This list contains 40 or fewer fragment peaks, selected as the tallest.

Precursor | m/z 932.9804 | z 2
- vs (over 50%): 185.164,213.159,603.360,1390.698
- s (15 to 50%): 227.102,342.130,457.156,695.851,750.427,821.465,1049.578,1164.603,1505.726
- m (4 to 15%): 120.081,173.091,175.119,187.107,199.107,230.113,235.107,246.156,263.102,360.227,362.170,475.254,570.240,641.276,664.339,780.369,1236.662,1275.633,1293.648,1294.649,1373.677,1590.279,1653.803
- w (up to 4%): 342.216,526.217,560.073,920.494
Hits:
1) LVFDPEDDLAFPFLAR: 0.99
PTMs: none | Calculated mass: 1863.9407 Da | Precursor mass error: +3.0 ppm | Matched intensity: 92% | Bonds covered: 11 of 15 | From protein: Phosphoribosylformylglycinamidine synthase (purL, A0A2K8UFS0) | Residues the ladder does not order: L1-V2, D8-L9, P12-L14
Peak identities: 175.119 = y1, 246.156 = y2, 603.360 = y5, 750.427 = y6, 821.465 = y7, 1049.578 = y9, 1164.603 = y10, 1293.648 = y11, 1390.698 = y12, 695.851 = y12^2+, 1505.726 = y13, 213.159 = b2, 360.227 = b3, 475.254 = b4, 1275.633 = y11-H2O, 1373.677 = y12-NH3, 342.216 = b3-H2O, 185.164 = a2, 199.107 = PE-CO internal, 227.102 = PE internal, 235.107 = FD-CO internal, 263.102 = FD internal, 342.130 = DPE internal, 362.170 = VFD internal, 457.156 = DPED internal, 570.240 = PEDDL internal, 641.276 = PEDDLA internal, 120.081 = Imm-F

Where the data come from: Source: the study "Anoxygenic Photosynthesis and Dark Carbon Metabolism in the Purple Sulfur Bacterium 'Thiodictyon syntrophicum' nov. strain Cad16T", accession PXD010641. The sample was taken from Candidatus Thiodictyon syntrophicum str. Cad16. Sample details: strain: Cad16T; genome: GCA_002813775.1; material: cells from in situ dialysis bag culture; medium: autotrophic Pfennig's medium II; setting: Lake Cadagno chemocline, in situ. The proteins were cleaved with trypsin. Spectra were recorded on Q Exactive using HCD fragmentation.